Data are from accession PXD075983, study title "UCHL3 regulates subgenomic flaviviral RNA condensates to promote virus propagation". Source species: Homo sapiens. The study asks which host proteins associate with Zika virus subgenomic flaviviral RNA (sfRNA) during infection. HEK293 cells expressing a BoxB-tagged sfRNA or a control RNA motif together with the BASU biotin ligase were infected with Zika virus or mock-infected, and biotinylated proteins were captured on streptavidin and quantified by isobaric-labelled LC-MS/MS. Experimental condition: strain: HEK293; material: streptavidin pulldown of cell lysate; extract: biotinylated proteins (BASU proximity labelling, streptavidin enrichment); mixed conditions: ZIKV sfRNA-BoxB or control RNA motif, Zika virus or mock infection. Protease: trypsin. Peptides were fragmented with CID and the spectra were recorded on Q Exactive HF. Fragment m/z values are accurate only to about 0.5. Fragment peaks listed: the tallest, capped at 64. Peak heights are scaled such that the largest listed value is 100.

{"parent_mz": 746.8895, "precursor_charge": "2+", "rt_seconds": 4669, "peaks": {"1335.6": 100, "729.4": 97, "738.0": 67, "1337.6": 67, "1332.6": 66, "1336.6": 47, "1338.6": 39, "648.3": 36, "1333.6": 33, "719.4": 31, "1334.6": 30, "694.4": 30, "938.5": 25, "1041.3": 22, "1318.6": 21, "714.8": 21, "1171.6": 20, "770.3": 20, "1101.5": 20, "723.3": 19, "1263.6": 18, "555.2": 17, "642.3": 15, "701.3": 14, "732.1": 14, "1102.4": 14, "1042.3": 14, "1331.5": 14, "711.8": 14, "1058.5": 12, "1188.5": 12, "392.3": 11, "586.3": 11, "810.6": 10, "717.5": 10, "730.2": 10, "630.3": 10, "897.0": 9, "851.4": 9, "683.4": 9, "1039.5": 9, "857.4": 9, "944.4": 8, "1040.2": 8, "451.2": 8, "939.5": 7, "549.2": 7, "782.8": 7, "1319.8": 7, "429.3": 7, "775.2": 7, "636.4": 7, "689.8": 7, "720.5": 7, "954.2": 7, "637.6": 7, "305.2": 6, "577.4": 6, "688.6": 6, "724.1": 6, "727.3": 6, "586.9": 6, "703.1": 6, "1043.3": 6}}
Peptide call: (+304.21)-SYSQSSNLFR (99%)
Mods: a TMTpro tag on the N-terminus; Theoretical neutral mass: 1491.7642 Da; Precursor error: +0.1 ppm; Matched intensity: 26%; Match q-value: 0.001; From protein: Zinc finger protein 24 (ZNF24, P17028); Location: 343-352; Order not shown by the fragments: none
Assignments:
305.2,y2-17
392.3,b1
549.2,y4
555.2,b2
636.4,y5
642.3,b3
723.3,y6
738.0,precursor-18^2
770.3,b4
851.4,y7
857.4,b5
938.5,y8
939.5,y8 M+1
944.4,b6
1058.5,b7
1101.5,y9
1102.4,y9 M+1
1171.6,b8
1318.6,b9